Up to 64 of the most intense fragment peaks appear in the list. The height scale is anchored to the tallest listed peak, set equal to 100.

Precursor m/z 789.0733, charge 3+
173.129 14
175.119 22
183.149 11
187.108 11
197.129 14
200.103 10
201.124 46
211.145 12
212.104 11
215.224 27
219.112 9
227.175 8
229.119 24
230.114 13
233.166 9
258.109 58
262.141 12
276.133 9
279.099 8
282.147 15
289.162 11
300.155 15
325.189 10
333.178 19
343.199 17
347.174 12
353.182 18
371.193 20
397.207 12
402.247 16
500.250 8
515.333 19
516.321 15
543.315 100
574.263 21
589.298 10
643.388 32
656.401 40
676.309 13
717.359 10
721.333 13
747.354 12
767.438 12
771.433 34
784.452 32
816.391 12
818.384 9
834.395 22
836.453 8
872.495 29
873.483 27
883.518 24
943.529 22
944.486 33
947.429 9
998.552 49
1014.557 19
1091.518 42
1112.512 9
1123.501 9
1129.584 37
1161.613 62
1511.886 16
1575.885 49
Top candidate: AADLPNSFQFLYDVQLPIADK [99%]
PTMs: none; Chemical formula: C110H165N25O33; Theoretical neutral mass: 2364.2002 Da; Error: -0.9 ppm; Share of listed intensity explained: 43%; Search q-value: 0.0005; Protein: C-1-tetrahydrofolate synthase, cytoplasmic (mthfd1b, Q7ZVV5); Position in protein: 804-824; Organism: Danio rerio
What each peak is:
173.129 14 unassigned
175.119 22 unassigned
183.149 11 unassigned
187.108 11 unassigned
197.129 14 unassigned
200.103 10 unassigned
201.124 46 unassigned
211.145 12 unassigned
212.104 11 unassigned
215.224 27 unassigned
219.112 9 unassigned
227.175 8 unassigned
229.119 24 unassigned
230.114 13 a3
233.166 9 unassigned
258.109 58 b3
262.141 12 y2
276.133 9 unassigned
279.099 8 unassigned
282.147 15 unassigned
289.162 11 unassigned
300.155 15 ADL internal
325.189 10 LPN internal
333.178 19 y3
343.199 17 a4
347.174 12 unassigned
353.182 18 b4-18
371.193 20 b4
397.207 12 ADLP internal
402.247 16 unassigned
500.250 8 unassigned
515.333 19 unassigned
516.321 15 unassigned
543.315 100 y5
574.263 21 PNSFQ internal
589.298 10 unassigned
643.388 32 unassigned
656.401 40 y6
676.309 13 unassigned
717.359 10 unassigned
721.333 13 PNSFQF internal
747.354 12 unassigned
767.438 12 y7-17
771.433 34 unassigned
784.452 32 y7
816.391 12 b8
818.384 9 unassigned
834.395 22 unassigned
836.453 8 unassigned
872.495 29 unassigned
873.483 27 unassigned
883.518 24 unassigned
943.529 22 unassigned
944.486 33 unassigned
947.429 9 unassigned
998.552 49 y9
1014.557 19 unassigned
1091.518 42 b10
1112.512 9 unassigned
1123.501 9 unassigned
1129.584 37 unassigned
1161.613 62 y10
1511.886 16 unassigned
1575.885 49 unassigned

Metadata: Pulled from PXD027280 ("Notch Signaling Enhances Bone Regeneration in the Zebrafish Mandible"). The specimen is from Danio rerio. Experimental condition: material: regenerating mandible tissue. The digest was prepared with trypsin. Analysis was carried out on Q Exactive HF. Processing: isotope clusters collapsed and converted to charge 1; other peaks left as measured.